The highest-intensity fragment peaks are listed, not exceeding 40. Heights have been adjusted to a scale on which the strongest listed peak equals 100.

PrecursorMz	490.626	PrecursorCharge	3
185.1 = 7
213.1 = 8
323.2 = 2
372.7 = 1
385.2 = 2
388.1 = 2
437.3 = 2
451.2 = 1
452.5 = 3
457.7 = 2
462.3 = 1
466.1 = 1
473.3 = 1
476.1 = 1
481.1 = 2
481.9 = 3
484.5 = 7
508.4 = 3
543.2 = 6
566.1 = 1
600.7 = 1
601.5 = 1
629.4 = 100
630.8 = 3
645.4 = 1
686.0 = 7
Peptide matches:
* VLGDVIEVHGK[+304.2071], firm, 99%
Mods: a TMTpro tag on K11; Formula: C60[13C]7H113N15[15N]2O19; Explained intensity: 80%; Cleavages seen: 5 of 10; Organism: Homo sapiens; Neutral mass: 1468.856 Da; Order not fixed by the main ion series: G3-D4, V5-I6, E7-H9, G10-K11
Explained peaks: 185.1 a2 | 213.1 b2 | 437.3 y5++ | 481.9 b9++ | 508.4 y2 | 543.2 y7++ | 629.4 y9++ | 686.0 y10++

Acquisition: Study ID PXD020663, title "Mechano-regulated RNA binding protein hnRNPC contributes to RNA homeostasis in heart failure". Sample origin: Homo sapiens. Peptides were generated by digestion with trypsin. Fragmentation: CID; instrument: Orbitrap Fusion Lumos. MS2 resolution: low (0.5 m/z tolerance).